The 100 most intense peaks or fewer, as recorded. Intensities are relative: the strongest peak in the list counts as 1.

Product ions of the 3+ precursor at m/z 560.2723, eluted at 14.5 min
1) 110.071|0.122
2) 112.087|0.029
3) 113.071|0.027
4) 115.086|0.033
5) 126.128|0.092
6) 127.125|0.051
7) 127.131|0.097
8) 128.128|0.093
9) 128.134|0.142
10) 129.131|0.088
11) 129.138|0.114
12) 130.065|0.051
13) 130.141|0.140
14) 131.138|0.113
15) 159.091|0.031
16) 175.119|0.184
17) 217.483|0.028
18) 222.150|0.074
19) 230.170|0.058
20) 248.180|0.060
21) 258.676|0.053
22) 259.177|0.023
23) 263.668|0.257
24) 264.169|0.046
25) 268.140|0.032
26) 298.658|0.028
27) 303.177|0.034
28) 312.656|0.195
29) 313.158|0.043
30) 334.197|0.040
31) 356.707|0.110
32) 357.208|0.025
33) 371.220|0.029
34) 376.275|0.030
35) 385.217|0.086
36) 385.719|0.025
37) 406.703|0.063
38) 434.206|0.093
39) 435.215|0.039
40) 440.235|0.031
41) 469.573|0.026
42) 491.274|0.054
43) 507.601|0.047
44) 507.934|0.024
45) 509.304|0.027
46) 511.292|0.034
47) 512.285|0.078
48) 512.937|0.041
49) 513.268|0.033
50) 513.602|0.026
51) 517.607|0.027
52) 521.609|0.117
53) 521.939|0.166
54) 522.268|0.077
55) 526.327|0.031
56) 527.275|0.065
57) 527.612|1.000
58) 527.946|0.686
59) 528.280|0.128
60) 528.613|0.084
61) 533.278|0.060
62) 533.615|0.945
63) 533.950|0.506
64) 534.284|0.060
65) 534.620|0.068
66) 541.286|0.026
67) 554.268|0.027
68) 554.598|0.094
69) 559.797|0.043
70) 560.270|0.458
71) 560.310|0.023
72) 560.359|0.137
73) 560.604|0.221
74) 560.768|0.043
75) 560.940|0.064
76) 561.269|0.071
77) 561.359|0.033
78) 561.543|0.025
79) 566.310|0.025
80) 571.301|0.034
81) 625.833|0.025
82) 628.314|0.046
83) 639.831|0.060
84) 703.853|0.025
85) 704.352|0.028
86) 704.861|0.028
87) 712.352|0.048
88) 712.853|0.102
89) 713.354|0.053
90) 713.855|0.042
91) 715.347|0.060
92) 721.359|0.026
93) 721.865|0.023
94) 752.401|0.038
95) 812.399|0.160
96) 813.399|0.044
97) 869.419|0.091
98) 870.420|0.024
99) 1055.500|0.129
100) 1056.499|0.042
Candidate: [TMT6plex]-GRT[Phospho]WGPSSTHQR
Certainty: confident, 99%
Lower-ranked matches: none in contention
PTMs: a TMT 6/10/11-plex tag on the N-terminus and phosphorylation on T3; Formula: C65[13C]4H109N23[15N]O23P; Calculated mass: 1677.7940 Da; Share of listed intensity explained: 62%; Bond coverage: 10 of 11; Protein match: Mitogen-activated protein kinase kinase kinase (map3k10, F1Q5J2); Position in protein: 613-624
Assignments: 110.071 immonium H; 112.087 immonium R-NH3; 126.128 tag reporter; 127.125 tag reporter; 127.131 tag reporter; 128.128 tag reporter; 128.134 tag reporter; 129.131 tag reporter; 129.138 tag reporter; 130.141 tag reporter; 131.138 tag reporter; 159.091 immonium W; 175.119 y1; 222.150 b2^2; 230.170 whole tag; 263.668 b3-H3PO4^2; 264.169 b3-H3PO4^2 M+1; 303.177 y2; 312.656 b3^2; 313.158 b3^2 M+1; 356.707 b4-H3PO4^2; 357.208 b4-H3PO4^2 M+1; 385.217 b5-H3PO4^2; 385.719 b5-H3PO4^2 M+1; 406.703 y7^2; 434.206 b5^2; 440.235 y3; 526.327 b3-H3PO4; 527.612 precursor-H3PO4^3; 527.946 precursor-H3PO4^3 M+1; 528.280 precursor-H3PO4^3 M+2; 528.613 precursor-H3PO4^3 M+3; 541.286 y4; 554.268 precursor-H2O^3; 554.598 precursor-NH3^3; 560.270 precursor^3; 560.604 precursor^3 M+1; 560.940 precursor^3 M+2; 561.269 precursor^3 M+3; 571.301 b9-H3PO4^2; 628.314 y5; 639.831 b10-H3PO4^2; 703.853 b11-H3PO4^2; 704.352 b11-H3PO4^2 M+1; 715.347 y6; 812.399 y7; 813.399 y7 M+1; 869.419 y8; 870.420 y8 M+1; 1055.500 y9; 1056.499 y9 M+1

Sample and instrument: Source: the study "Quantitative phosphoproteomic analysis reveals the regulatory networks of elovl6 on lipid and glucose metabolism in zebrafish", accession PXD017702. The sample is from Danio rerio. Sample details: material: liver; extract: IMAC phosphopeptide enrichment; tmt mix: wild type and elovl6 knockout livers. For digestion, trypsin was used. These are HCD spectra acquired on Q Exactive Plus.